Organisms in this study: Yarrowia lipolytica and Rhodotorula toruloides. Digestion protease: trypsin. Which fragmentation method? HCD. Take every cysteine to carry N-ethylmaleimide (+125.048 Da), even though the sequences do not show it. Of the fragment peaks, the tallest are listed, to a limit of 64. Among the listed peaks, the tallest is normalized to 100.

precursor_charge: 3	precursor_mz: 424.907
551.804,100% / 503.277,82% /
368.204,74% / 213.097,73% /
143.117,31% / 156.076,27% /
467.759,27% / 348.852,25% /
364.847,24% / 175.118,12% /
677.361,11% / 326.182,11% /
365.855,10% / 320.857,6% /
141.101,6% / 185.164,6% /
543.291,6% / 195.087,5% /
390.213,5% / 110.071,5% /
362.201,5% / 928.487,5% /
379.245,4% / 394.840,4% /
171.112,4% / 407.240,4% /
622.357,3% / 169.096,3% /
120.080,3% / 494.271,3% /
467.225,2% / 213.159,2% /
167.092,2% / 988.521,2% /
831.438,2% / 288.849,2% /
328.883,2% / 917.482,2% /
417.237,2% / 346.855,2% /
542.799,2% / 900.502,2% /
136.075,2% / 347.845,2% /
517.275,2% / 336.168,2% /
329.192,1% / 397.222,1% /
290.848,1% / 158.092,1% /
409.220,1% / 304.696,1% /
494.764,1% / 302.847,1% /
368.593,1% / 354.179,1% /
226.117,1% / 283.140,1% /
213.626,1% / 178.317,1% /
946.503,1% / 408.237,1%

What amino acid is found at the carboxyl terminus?
R = arginine.

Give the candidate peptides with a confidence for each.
{"GLPATRPIYER": "near certain"}

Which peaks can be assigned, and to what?
immonium Y = 136.075, int. PA-CO = 141.101, a2 = 143.117, y1-NH3 = 158.092, int. PA = 169.096, b2 = 171.112, y1 = 175.118, int. ATR = 329.192, y9+++ = 368.204, y6++ = 417.237, y3 = 467.225, y7++ = 467.759, y8-H2O++ = 494.271, y8-NH3++ = 494.764, y8++ = 503.277, y9-H2O++ = 542.799, y9-NH3++ = 543.291, y9++ = 551.804, y5 = 677.361, y7-NH3 = 917.482, y8-NH3 = 988.521